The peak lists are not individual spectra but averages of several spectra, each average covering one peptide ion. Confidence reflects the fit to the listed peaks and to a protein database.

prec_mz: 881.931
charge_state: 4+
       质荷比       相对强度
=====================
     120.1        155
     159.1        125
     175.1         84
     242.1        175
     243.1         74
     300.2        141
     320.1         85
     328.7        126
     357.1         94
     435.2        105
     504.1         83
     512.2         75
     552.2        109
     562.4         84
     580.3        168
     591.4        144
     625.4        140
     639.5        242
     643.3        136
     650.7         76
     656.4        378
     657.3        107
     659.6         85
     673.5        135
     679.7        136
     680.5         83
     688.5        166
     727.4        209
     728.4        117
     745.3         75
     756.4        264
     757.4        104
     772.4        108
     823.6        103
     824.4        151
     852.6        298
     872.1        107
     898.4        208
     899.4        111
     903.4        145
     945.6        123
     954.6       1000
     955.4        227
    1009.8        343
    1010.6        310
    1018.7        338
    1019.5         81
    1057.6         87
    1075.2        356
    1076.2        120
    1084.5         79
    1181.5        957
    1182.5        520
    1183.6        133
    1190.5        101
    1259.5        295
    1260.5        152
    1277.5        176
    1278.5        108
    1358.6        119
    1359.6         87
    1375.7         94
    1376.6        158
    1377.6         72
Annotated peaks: 175.1 y1, 656.4 y7, 328.7 y7(2+), 727.4 y8, 898.4 y10, 1084.5 y11, 1181.5 y12, 591.4 y12(2+), 1375.7 y14, 688.5 y14(2+), 852.6 y18(2+), 954.6 y20(2+), 1018.7 y21(2+), 1075.2 y22(2+), 300.2 b3, 643.3 b6, 756.4 b7, 903.4 b8, 1190.5 b11, 1277.5 b12, 1376.6 b13, 650.7 y13-H2O(2+), 625.4 b6-H2O, 1259.5 b12-H2O, 824.4 y9-NH3 or y17(2+), 1358.6 b13-H2O or y14-NH3, 120.1 immonium F, 159.1 immonium W, 657.3 y7 iso1, 757.4 b7 iso1, 899.4 y10 iso1, 1182.5 y12 iso1, 1260.5 b12-H2O iso1, 1278.5 b12 iso1, 1377.6 b13 iso1
Shortlist:
1. MPALTEIFGDDSVLQFGGGTLGHPWGNAPGAAANR (high)
Mods: none; Formula: C156H234N44O48S; Calculated mass: 3523.6943 Da; Share of listed intensity explained: 67%; Bonds covered: 17 of 34

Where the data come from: The biological source of the sample is Zea mays. For these spectra the fragmentation method was HCD. MS2 resolution: low (0.5 m/z tolerance).